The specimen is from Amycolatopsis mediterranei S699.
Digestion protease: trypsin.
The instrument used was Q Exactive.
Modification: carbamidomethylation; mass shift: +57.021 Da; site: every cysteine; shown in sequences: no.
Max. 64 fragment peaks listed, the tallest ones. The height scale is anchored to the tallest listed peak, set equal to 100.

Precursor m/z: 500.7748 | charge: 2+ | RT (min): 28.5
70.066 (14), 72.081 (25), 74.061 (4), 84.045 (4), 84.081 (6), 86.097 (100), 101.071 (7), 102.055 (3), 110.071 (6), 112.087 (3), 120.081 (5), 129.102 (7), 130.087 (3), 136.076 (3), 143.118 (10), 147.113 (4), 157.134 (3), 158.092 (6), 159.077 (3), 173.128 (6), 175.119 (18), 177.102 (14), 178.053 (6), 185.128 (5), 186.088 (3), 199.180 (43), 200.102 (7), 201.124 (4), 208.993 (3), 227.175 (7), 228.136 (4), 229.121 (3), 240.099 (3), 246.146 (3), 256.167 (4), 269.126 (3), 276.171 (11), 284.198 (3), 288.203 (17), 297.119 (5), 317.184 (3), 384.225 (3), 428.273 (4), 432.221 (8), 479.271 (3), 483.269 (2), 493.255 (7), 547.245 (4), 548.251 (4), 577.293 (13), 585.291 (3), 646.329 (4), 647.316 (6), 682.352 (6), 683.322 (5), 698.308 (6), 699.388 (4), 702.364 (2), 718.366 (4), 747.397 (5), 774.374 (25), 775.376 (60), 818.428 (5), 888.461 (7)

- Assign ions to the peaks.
  175.119 [y1 +R] | 432.221 [y3 +QE] | 547.245 [y4 +D] | 774.374 [y7 +GAV] | 227.175 [b2 +II] | 284.198 [b3 +G] | 158.092 [y1-NH3] | 199.180 [a2] | 228.136 [int(GAV)] | 72.081 [Imm-V] | 84.045 [Imm-E-H2O] | 86.097 [Imm-L/I] | 101.071 [Imm-Q] | 102.055 [Imm-E] | 112.087 [Imm-R-NH3]

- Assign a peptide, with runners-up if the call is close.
  IIGAVDQER 0.99

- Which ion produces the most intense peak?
  The signal at m/z 86.097 corresponds to Imm-L/I, namely the immonium ion of leucine or isoleucine.